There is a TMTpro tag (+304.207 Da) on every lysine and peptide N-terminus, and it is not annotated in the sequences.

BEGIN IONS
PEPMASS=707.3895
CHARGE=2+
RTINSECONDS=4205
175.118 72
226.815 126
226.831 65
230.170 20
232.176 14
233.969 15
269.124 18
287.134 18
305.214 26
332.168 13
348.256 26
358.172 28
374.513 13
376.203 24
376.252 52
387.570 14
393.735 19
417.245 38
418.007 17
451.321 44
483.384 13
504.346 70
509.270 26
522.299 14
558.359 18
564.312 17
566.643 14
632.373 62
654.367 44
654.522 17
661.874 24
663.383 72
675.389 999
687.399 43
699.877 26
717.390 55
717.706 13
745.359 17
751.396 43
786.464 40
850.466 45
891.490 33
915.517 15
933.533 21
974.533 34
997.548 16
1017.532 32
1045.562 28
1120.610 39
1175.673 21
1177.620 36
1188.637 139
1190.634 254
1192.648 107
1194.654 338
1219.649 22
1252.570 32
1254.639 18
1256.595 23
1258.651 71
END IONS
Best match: AM(ox)VEVFLER
How sure: probable
Other candidates: none
Modifications: oxidation on M2; Error: -1.0 ppm; Share of listed intensity explained: 44%; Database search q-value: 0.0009; Neutral mass: 1412.764 Da; Order taken from the database: V3-E4, L7-E8
Annotated peaks:
y(1) 175.118
y(2)-NH3 287.134
whole tag 305.214
a(1) 348.256
b(1) 376.252
y(3) 417.245
b(3)-CH4SO 558.359
y(4) 564.312
y(5) 663.383
parent-CH4SO²⁺ 675.389
b(4)-CH4SO 687.399
b(4) 751.396
b(5)-CH4SO 786.464
b(5) 850.466
y(7) 891.490
b(6)-CH4SO 933.533
y(8)-CH4SO 974.533

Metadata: Proteins were digested with trypsin. Data were collected on Orbitrap Fusion Lumos.